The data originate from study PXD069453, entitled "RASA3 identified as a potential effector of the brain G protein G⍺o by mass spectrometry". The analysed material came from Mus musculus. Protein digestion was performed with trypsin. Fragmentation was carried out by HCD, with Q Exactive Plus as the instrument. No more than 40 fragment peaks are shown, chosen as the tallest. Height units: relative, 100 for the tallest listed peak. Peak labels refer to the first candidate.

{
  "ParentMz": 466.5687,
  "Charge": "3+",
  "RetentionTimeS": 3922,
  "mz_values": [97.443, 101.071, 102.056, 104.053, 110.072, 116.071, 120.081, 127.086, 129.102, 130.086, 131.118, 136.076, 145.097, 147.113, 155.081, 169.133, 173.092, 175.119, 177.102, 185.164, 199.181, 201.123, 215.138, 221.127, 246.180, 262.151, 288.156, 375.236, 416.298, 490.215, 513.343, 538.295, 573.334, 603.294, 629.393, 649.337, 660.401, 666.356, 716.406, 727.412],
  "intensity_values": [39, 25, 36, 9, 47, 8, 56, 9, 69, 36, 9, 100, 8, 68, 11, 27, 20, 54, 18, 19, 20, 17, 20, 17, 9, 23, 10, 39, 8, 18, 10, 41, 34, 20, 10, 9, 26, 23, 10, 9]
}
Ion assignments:
y1 175.12
y2 262.15
y3 375.24
y4 538.30
y5 666.36
b5 490.22
b6 603.29
y5-NH3 649.34
imm. Q 101.07
imm. E 102.06
imm. H 110.07
imm. Y 136.08
Match: ASHHGLEQYLSR
Estimated confidence: 99%
Molecular formula: C60H92N20O19
Intensity explained: 42%
Cleavages seen: 7 of 11
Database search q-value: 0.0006
Protein match: Guided entry of tail-anchored proteins factor CAMLG (Camlg, P49070)
Organism: Mus musculus
Measured neutral mass: 1396.684 Da
Residues the ladder does not order: A1-G5